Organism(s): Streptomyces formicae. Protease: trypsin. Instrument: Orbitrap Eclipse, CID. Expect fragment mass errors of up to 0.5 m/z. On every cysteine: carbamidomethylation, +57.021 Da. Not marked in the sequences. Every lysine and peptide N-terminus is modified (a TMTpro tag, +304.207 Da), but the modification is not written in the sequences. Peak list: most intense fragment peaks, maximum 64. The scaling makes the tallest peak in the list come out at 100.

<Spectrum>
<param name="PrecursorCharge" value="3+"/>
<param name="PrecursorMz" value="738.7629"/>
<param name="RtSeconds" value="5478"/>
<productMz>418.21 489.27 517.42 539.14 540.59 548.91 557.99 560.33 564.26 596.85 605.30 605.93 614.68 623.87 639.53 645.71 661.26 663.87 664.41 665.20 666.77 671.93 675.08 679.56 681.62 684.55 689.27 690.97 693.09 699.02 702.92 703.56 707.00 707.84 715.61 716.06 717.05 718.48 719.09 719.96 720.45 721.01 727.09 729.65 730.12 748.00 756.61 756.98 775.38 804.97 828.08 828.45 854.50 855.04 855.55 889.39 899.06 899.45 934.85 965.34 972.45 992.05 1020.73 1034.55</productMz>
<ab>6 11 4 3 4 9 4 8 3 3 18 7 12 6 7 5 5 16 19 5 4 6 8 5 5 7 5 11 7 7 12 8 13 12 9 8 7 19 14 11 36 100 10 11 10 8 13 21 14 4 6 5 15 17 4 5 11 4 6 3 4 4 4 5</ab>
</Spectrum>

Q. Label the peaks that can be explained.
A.
mz,ion
720.45,b(12)(2+)
664.41,b(11)(2+)
718.48,y(8)
775.38,y(9)
756.61,a(5) or y(17)-18(2+)
614.68,b(10)(2+) or b(3)
899.06,y(20)(2+) or b(17)(2+)
489.27,y(5)
560.33,y(6)
716.06,y(16)(2+)
661.26,y(7)
517.42,b(2)

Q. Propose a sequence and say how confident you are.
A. LVPAVAGTTLVIGGTAAADGR
Probability: 0.99

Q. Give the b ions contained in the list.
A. b2, b11 and b12.

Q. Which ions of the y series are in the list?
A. y5, y6, y7, y8, y9 and y16.

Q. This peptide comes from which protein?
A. Carbon monoxide oxidation accessory protein CoxG (KY5_4251, A0A291QC30), residues 94 to 114.

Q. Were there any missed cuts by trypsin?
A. Count: 0.